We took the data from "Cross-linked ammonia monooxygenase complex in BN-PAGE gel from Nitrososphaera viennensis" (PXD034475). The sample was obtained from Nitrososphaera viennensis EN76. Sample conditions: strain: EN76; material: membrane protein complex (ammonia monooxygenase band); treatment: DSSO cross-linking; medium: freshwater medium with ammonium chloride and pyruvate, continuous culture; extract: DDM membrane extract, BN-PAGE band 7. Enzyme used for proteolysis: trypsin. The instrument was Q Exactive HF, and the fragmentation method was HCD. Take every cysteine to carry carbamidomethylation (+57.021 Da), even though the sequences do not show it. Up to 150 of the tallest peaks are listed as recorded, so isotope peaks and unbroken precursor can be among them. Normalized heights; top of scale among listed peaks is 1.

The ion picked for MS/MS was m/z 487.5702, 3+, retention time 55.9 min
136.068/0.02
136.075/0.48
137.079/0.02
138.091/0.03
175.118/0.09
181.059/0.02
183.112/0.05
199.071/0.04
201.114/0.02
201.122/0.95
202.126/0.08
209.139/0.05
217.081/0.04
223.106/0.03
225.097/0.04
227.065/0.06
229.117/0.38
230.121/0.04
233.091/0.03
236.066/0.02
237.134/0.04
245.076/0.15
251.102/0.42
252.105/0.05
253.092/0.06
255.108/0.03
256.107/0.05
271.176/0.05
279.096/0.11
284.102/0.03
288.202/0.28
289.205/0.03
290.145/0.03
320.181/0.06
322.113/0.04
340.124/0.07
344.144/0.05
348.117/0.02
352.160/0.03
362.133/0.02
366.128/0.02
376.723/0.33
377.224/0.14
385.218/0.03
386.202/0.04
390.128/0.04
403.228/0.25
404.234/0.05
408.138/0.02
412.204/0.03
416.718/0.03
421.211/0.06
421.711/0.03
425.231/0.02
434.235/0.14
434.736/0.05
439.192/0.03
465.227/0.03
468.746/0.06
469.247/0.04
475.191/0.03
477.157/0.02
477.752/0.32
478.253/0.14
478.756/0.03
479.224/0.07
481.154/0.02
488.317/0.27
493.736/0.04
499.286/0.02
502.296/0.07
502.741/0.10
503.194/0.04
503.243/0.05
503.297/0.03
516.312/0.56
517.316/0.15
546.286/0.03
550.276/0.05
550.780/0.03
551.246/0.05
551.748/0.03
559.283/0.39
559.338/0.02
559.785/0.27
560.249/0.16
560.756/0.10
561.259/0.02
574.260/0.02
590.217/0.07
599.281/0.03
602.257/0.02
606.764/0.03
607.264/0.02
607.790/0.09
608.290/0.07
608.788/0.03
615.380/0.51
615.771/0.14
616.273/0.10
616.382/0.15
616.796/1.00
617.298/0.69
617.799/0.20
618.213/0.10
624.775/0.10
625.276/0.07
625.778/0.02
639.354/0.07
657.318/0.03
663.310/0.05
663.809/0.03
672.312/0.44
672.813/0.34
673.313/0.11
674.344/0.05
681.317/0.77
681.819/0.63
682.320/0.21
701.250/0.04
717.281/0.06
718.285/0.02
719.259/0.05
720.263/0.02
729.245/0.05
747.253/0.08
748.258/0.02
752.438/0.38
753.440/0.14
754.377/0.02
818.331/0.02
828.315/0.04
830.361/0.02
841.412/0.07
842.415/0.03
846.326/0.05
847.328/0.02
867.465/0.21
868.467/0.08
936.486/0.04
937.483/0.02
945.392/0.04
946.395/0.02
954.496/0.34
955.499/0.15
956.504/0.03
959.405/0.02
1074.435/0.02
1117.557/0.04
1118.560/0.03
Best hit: VEDYSDHVIDRL
Reliability: 99%
Calculated mass: 1459.6943 Da; Precursor error: -3.8 ppm; Bond coverage: 10 of 11; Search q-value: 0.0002; Protein's organism: Nitrososphaera viennensis; Neutral mass: 1459.689 Da; Order not fixed by the main ion series: R11-L12
Peak identities: y2 +RL (288.202) | y3 +D (403.228) | y4 +I (516.312) | y5 +V (615.380) | y6 +H (752.438) | y6^2 (376.723) | y7 +D (867.465) | y7^2 (434.235) | y8 +S (954.496) | y8^2 (477.752) | y9 +Y (1117.557) | y9^2 (559.283) | y10^2 +D (616.796) | y11^2 +E (681.317) | b2 +VE (229.117) | b3 +D (344.144) | b7 (846.326) | b8 +V (945.392) | y2-17 (271.176) | y3-18 (385.218) | y3-17 (386.202) | y4-17 (499.286) | y7-18^2 (425.231) | y8-18 (936.486) | y8-18^2 (468.746) | y9-18^2 (550.276) | y10-18^2 (607.790) | y11-18^2 (672.312) | b7-18 (828.315) | a2 (201.122) | a7 (818.331) | internal HV-28 (209.139) | internal ED-28 (217.081) | internal YS-28 (223.106) | internal DH-28 (225.097) | internal ED-18 (227.065) | internal YS-18 (233.091) | internal HV (237.134) | internal ED (245.076) | internal YS (251.102) | internal DH (253.092) | internal DY (279.096) | internal SDH-18 (322.113) | internal SDH (340.124) | internal DYS-18 (348.117) | internal DHV (352.160) | internal DYS (366.128) | internal EDY-18 (390.128) | internal EDY (408.138) | internal SDHV (439.192) | internal DYSD (481.154) | immonium Y (136.075) | immonium Y 13C (137.079) | a2 13C (202.126) | b2 13C (230.121) | internal YS 13C (252.105) | y2 13C (289.205) | y6^2 13C (377.224) | y3 13C (404.234) | y7^2 13C (434.736) | y8-18^2 13C (469.247) | y8^2 13C (478.253) | y8^2 13C2 (478.756) | y4 13C (517.316) | y9-18^2 13C (550.780) | y9^2 13C (559.785) | y10-18^2 13C (608.290) | y10-18^2 13C2 (608.788) | y5 13C (616.382) | y10^2 13C (617.298) | y10^2 13C2 (617.799) | y11-18^2 13C (672.813) | y11-18^2 13C2 (673.313) | y11^2 13C (681.819) | y11^2 13C2 (682.320) | y6 13C (753.440) | b7 13C (847.328) | y7 13C (868.467) | y8-18 13C (937.483) | b8 13C (946.395) | y8 13C (955.499) | y8 13C2 (956.504) | y9 13C (1118.560)